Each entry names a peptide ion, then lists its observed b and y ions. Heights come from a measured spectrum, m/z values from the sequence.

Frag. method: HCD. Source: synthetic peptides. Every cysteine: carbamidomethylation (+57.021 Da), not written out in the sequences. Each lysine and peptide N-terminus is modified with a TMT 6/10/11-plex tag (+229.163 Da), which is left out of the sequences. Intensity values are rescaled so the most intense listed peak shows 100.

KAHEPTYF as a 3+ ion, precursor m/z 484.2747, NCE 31
166.086 20 y1
329.150 11 y2
329.736 3 b2²⁺
398.266 27 b3²⁺
462.787 100 b4²⁺
511.313 19 b5²⁺
527.250 2 y4
561.837 59 b6²⁺
587.428 3 b1
643.369 9 b7²⁺
658.465 2 b2
795.524 3 b3
924.567 5 b4

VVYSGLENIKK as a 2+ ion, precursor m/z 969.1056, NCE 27
329.239 98 b1
376.276 56 y1
428.307 100 b2
591.370 60 b3
673.924 10 y8²⁺
678.402 46 b4
733.534 36 y2
735.424 15 b5
755.456 24 y9²⁺
781.471 45 b10²⁺
804.990 51 y10²⁺
846.618 7 y3
848.508 28 b6
977.551 31 b7
1089.703 27 y5
1091.593 14 b8
1202.787 8 y6
1204.677 16 b9
1259.809 23 y7
1346.841 36 y8
1509.904 44 y9
1561.935 16 b10
1608.973 26 y10

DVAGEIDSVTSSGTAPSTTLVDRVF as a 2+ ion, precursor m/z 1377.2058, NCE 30
345.197 36 b1
421.256 62 y3
444.266 30 b2
515.303 33 b3
536.283 10 y4
572.324 11 b4
635.351 6 y5
701.367 40 b5
748.435 8 y6
814.451 29 b6
849.483 7 y7
929.478 100 b7
950.531 4 y8
1016.510 17 b8
1037.563 3 y9
1115.578 24 b9
1134.615 51 y10
1205.652 17 y11
1216.626 13 b10
1245.132 15 b23²⁺
1294.666 31 b24²⁺
1303.658 15 b11
1306.700 7 y12
1363.722 13 y13
1390.690 8 b12
1447.711 4 b13
1450.754 10 y14
1537.786 13 y15
1548.759 7 b14
1619.796 19 b15
1638.833 20 y16
1737.902 6 y17
1824.934 24 y18
1939.961 7 y19

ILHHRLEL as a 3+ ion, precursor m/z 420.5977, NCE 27
132.102 12 y1
261.145 1 y2
297.202 22 b3²⁺
334.198 86 y5²⁺
343.254 29 b1
365.732 4 b4²⁺
402.727 15 y6²⁺
443.782 17 b5²⁺
456.338 100 b2
459.269 3 y7²⁺
500.324 8 b6²⁺
530.330 28 y4
564.846 38 b7²⁺
593.397 42 b3
667.389 85 y5
804.448 6 y6

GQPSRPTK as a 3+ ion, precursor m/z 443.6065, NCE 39
287.192 39 b1
287.692 15 y3²⁺
376.276 75 y1
378.222 27 b5²⁺
415.250 100 b2
457.785 18 y6²⁺
477.323 38 y2
574.376 91 y3
599.335 21 b4
914.562 5 y6